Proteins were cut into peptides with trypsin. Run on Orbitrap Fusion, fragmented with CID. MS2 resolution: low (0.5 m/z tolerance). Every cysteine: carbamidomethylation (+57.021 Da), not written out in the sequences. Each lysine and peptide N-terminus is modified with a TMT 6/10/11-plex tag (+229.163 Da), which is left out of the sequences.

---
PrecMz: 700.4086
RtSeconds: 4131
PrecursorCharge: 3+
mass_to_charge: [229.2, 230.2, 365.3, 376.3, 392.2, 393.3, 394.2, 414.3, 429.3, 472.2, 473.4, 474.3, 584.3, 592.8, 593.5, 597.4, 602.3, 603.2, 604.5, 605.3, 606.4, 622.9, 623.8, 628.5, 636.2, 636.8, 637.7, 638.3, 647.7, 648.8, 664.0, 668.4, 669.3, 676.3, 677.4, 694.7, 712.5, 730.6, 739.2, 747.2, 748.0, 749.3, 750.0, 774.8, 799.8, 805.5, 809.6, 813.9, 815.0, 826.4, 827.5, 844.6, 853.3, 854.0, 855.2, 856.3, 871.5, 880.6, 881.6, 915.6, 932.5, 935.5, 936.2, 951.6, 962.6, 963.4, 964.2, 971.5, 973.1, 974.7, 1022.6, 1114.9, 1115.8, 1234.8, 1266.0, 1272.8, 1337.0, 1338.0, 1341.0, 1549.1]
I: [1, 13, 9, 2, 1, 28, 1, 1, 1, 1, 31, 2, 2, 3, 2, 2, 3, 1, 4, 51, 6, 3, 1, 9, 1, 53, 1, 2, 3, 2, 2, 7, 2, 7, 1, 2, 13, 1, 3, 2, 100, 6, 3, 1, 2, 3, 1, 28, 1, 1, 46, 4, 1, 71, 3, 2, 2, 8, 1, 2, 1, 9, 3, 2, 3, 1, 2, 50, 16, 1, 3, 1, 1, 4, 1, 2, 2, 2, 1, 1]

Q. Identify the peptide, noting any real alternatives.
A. YPDAPAAKPQEPK (prob. 99%)

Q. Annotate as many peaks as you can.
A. 365.3 (a1), 393.3 (b1), 394.2 (b1 M+1), 473.4 (y2), 474.3 (y2 M+1), 592.8 (y6++), 602.3 (y3), 603.2 (y3 M+1), 605.3 (b3), 606.4 (b3 M+1), 636.8 (b8++), 664.0 (y8++), 676.3 (b4), 677.4 (b4 M+1), 694.7 (parent-H2O+++), 712.5 (y9++ or y4-H2O), 739.2 (y10-H2O++), 748.0 (y10++), 749.3 (b10++), 813.9 (b11++), 827.5 (y5), 844.6 (b6), 854.0 (y12++)